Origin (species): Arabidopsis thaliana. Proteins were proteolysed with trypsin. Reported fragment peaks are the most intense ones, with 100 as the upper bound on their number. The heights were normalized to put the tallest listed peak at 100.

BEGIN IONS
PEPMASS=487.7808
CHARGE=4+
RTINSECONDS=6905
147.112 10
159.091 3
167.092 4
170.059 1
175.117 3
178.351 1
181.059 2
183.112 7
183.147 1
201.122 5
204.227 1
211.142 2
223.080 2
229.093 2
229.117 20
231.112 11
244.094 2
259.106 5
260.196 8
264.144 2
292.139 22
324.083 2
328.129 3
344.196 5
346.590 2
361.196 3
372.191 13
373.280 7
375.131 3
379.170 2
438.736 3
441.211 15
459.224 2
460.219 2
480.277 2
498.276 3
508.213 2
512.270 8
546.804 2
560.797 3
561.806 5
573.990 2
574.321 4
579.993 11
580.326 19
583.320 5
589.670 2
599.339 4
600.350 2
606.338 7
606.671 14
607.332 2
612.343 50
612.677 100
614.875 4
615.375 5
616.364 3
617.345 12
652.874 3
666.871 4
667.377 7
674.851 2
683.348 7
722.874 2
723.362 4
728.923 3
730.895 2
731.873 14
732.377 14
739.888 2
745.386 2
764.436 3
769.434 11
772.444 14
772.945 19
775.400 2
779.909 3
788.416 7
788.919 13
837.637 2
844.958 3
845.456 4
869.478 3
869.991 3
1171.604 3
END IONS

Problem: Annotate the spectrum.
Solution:
y1: 147.11
a2: 183.15
b2: 211.14
y2: 260.20
internal-PFV: 344.20
y3: 373.28
internal-PH(cam)S: 379.17
y8²⁺: 480.28
internal-PH(cam)SE: 508.21
y14³⁺: 579.99
y14³⁺ 13C: 580.33
y5-NH3: 599.34
y15³⁺: 612.34
y15³⁺ 13C: 612.68
y10²⁺: 614.88
y10²⁺ 13C: 615.38
y5: 616.36
b10²⁺: 617.35
b11²⁺: 666.87
y12²⁺: 728.92
b12²⁺: 730.90
y13²⁺: 772.44
y13²⁺ 13C: 772.95
b13-NH3²⁺: 779.91
b13²⁺: 788.42
b13²⁺ 13C: 788.92
b14²⁺: 844.96
b14²⁺ 13C: 845.46
y14²⁺: 869.48

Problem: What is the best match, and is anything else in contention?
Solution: LPH(cam)SEVLRPFVQDLLK, 0.85 or none of these, 0.15

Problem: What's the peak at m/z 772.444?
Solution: The peak at m/z 772.444 belongs to y13²⁺, i.e. the last 13 residues (SEVLRPFVQDLLK), charge 2+.